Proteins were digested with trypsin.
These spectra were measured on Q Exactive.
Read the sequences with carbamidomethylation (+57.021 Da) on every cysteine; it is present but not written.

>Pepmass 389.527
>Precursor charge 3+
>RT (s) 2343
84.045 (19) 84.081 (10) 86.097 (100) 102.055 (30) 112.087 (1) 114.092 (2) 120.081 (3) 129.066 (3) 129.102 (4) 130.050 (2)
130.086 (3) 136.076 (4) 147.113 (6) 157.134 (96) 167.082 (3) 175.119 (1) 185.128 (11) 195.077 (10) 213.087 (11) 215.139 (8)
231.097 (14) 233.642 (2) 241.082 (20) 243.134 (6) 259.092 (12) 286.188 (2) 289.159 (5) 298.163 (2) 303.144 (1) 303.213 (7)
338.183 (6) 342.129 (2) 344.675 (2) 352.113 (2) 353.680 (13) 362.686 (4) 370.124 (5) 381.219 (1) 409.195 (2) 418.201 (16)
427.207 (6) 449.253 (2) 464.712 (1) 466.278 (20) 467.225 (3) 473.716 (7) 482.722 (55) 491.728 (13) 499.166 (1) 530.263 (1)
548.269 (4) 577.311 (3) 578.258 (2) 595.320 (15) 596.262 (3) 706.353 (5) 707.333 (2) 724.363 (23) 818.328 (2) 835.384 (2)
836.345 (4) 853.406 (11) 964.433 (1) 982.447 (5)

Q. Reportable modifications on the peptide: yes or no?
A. None.

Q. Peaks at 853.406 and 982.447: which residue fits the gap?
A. The step is 129.041; glutamate (E) has residue mass 129.043 and matches it.

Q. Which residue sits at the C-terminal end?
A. Lysine [K].

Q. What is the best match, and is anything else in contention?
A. AIEEEEYRK
Confidence in the match: secure, 99%

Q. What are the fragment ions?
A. imm. E-H2O (84.045), imm. K-NH3 (84.081), imm. L/I (86.097), imm. E (102.055), imm. R-NH3 (112.087), y1-H2O (129.102), y1-NH3 (130.086), imm. Y (136.076), y1 (147.113), a2 (157.134), b2 (185.128), IE-CO internal (215.139), EE-CO internal (231.097), y3++ (233.642), EE-H2O internal (241.082), IE internal (243.134), EE internal (259.092), y2-NH3 (286.188), y4-H2O++ (289.159), y4++ (298.163), y2 (303.213), y5-H2O++ (353.680), y5++ (362.686), y6-H2O++ (418.201), y6++ (427.207), y3-NH3 (449.253), y3 (466.278), y7-H2O++ (482.722), y7++ (491.728), y8++ (548.269), y4-H2O (577.311), EEYR internal (578.258), y4 (595.320), y5-H2O (706.353), y5-NH3 (707.333), y5 (724.363), y6 (853.406), y7-H2O (964.433), y7 (982.447)